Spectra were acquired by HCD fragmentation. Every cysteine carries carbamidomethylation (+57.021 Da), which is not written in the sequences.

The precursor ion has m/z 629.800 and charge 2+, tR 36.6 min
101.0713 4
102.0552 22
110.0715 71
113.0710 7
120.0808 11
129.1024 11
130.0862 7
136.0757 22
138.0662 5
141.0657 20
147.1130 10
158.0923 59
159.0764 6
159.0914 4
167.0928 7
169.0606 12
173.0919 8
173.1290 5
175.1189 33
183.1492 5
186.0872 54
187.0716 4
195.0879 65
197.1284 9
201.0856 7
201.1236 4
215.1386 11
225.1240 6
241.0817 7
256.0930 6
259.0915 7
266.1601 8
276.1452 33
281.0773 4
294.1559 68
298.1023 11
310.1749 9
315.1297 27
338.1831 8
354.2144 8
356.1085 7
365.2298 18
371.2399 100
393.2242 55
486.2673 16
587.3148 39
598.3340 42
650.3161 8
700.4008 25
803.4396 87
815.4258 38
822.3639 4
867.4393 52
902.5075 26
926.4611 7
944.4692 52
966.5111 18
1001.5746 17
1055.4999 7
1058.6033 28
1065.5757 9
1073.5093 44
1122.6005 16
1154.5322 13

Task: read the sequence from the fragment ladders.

With a charge of 2+, the precursor at m/z 629.800 amounts to 1257.585 Da as a neutral molecule.

y-ion ladder, read starting at the C-terminus, from H2O plus a proton (19.018):
y1 175.1189: +156.1011 = R
y3 371.2399: +196.1210 = possibly P + V
y4 486.2673: +115.0274 = D
y5 587.3148: +101.0475 = T
y6 700.4008: +113.0860 = L/I
y7 815.4258: +115.0250 = D
y8 944.4692: +129.0434 = E
y9 1073.5093: +129.0401 = E
Last y -> MH+ (whole peptide): 185.08 = possibly A + N, or G + Q

We read the b series from the N-terminus, starting from a proton (1.007):
b2 186.0872: +185.0799 = possibly A + N, or G + Q
b3 315.1297: +129.0425 = E

Partial sequence: [185.0799]EEDLTD[196.1210]R. Leu and Ile weigh the same, so both are written L.

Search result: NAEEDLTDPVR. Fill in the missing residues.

185.0799 Da is NA, whose residues add up to 185.080.
196.1210 Da is PV, whose residues add up to 196.121.
Whole peptide: calculated 1257.584 Da, measured 1257.585.

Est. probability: 99%
Peak labels:
* 371.2399 = y3
* 158.0923 = a2
* 186.0872 = b2
* 944.4692 = y8
* 1073.5093 = y9
* 587.3148 = y5
* 815.4258 = y7
* 175.1189 = y1
* 315.1297 = b3
* 700.4008 = y6
* 102.0552 = E immonium
* 486.2673 = y4
* 169.0606 = b2-NH3
* 215.1386 = internal LT
* 298.1023 = b3-NH3
* 197.1284 = internal PV
* 173.0919 = internal AE-CO
* 354.2144 = y3-NH3
* 241.0817 = internal EE-H2O
* 1055.4999 = y9-H2O
* 201.0856 = internal AE
* 259.0915 = internal EE
* 926.4611 = y8-H2O